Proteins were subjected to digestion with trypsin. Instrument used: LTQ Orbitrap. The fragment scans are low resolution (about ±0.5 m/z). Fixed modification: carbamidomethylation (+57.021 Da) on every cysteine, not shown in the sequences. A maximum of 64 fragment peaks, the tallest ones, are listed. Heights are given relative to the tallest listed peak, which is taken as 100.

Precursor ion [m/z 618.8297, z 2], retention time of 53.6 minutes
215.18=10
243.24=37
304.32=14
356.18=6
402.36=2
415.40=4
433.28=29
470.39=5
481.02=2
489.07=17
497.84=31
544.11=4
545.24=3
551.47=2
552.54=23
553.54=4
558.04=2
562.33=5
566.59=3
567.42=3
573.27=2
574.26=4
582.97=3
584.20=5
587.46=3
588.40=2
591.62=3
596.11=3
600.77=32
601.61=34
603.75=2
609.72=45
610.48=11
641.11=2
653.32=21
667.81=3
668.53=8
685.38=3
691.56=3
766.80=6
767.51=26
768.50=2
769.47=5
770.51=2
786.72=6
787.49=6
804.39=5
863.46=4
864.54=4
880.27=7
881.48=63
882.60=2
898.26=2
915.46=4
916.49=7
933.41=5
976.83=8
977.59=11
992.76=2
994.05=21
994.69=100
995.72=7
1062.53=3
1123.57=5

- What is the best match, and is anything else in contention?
  IEINNTLEER[+6.0201]
P(correct): 0.99

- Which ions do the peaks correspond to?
  215.18 a2, 243.24 b2, 356.18 b3, 470.39 b4, 489.07 y8-18^2, 497.84 y8^2, 552.54 y4, 553.54 y4+i, 567.42 b5-17, 609.72 precursor-18^2, 653.32 y5, 668.53 b6-17, 685.38 b6, 767.51 y6, 768.50 y6+i, 863.46 y7-18, 864.54 y7-17, 881.48 y7, 882.60 y7+i, 977.59 y8-17, 994.69 y8, 995.72 y8+i, 1123.57 y9

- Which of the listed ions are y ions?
  y4, y5, y6, y7, y8 and y9.

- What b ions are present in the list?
  b2, b3, b4 and b6.

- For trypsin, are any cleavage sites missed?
  Missed sites: 0.

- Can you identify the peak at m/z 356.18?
  m/z: 356.18 | Ion: b3 | Description: the first 3 residues (IEI), charge 1+